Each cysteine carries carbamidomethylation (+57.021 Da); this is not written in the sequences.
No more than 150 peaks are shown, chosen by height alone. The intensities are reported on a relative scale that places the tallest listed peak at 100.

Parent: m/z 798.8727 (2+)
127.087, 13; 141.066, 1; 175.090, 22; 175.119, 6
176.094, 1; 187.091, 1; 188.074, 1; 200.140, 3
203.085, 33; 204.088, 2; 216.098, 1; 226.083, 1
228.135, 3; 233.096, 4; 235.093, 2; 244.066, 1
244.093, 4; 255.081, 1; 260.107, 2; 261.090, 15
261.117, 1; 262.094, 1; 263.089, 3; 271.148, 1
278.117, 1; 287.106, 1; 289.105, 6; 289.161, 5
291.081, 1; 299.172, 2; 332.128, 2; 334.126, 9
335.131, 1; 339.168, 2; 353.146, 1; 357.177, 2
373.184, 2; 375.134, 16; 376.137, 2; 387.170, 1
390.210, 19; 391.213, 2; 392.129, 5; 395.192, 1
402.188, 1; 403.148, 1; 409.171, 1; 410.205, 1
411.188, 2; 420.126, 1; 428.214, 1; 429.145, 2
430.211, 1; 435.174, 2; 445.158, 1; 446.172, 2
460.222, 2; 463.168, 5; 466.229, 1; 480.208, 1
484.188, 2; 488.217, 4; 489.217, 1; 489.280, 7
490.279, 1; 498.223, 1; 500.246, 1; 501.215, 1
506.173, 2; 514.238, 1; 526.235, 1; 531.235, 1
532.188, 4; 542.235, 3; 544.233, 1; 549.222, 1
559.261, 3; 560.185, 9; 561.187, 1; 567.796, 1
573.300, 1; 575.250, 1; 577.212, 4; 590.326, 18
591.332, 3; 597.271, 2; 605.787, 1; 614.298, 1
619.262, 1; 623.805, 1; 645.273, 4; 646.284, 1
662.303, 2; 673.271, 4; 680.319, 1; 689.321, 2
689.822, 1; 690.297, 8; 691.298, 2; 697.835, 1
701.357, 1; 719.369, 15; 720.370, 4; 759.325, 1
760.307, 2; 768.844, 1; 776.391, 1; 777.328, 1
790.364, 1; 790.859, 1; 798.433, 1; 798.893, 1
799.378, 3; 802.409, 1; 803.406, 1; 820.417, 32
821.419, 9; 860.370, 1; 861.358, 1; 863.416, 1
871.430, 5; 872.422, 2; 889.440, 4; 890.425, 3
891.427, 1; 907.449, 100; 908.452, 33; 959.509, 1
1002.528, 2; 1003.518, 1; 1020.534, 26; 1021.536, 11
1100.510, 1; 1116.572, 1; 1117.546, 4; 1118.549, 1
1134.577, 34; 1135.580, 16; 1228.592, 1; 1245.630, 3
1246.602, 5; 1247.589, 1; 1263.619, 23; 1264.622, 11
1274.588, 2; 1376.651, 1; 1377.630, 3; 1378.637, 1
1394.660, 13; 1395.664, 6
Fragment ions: 175.119 [y1], 289.161 [y2], 390.210 [y3], 489.280 [y4], 590.326 [y5], 719.369 [y6], 820.417 [y7], 907.449 [y8], 1020.534 [y9], 1134.577 [y10], 567.796 [y10^2], 1263.619 [y11], 1394.660 [y12], 697.835 [y12^2], 203.085 [b2], 334.126 [b3], 463.168 [b4], 577.212 [b5], 690.297 [b6], 777.328 [b7], 271.148 [y2-H2O], 373.184 [y3-NH3], 573.300 [y5-NH3], 701.357 [y6-H2O], 802.409 [y7-H2O], 889.440 [y8-H2O], 890.425 [y8-NH3], 1002.528 [y9-H2O], 1116.572 [y10-H2O], 1117.546 [y10-NH3], 1246.602 [y11-NH3], 623.805 [y11-NH3^2], 1376.651 [y12-H2O], 1377.630 [y12-NH3], 689.321 [y12-NH3^2], 445.158 [b4-H2O], 560.185 [b5-NH3], 673.271 [b6-NH3], 759.325 [b7-H2O], 760.307 [b7-NH3], 860.370 [b8-H2O], 175.090 [a2], 435.174 [a4], 549.222 [a5], 662.303 [a6], 790.364 [parent-NH3^2], 200.140 [internal NL-CO], 216.098 [internal TN], 226.083 [internal EN-H2O], 228.135 [internal NL], 233.096 [internal ME-CO], 235.093 [internal MM-CO], 244.093 [internal EN], 261.090 [internal ME], 263.089 [internal MM], 339.168 [internal ENL-H2O], 357.177 [internal ENL], 375.134 [internal MEN], 392.129 [internal MME], 488.217 [internal MENL], 506.173 [internal MMEN], 176.094 [a2 iso1], 204.088 [b2 iso1], 262.094 [internal ME iso1], 335.131 [b3 iso1], 376.137 [internal MEN iso1], 391.213 [y3 iso1], 489.217 [internal MENL iso1], 490.279 [y4 iso1], 561.187 [b5-NH3 iso1], 591.332 [y5 iso1], 689.822 [y12-NH3^2 iso1], 691.298 [b6 iso1], 720.370 [y6 iso1], 790.859 [parent-NH3^2 iso1], 803.406 [y7-H2O iso1], 821.419 [y7 iso1], 891.427 [y8-NH3 iso1], 908.452 [y8 iso1], 1003.518 [y9-H2O iso1], 1021.536 [y9 iso1], 1118.549 [y10-NH3 iso1], 1135.580 [y10 iso1], 1247.589 [y11-NH3 iso1], 1264.622 [y11 iso1], 1378.637 [y12-NH3 iso1], 1395.664 [y12 iso1]
Match: AMMENLSTETVTNR [0.99]
Cleavages seen: 12 of 13
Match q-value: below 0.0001
Source protein: DNA-directed RNA polymerase subunit beta' (rpoC, Q7N9A3)

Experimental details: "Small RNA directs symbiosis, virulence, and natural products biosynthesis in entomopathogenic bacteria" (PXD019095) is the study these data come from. The biological source of the sample is Photorhabdus laumondii. Digestion: trypsin. For these measurements the instrument was Q Exactive.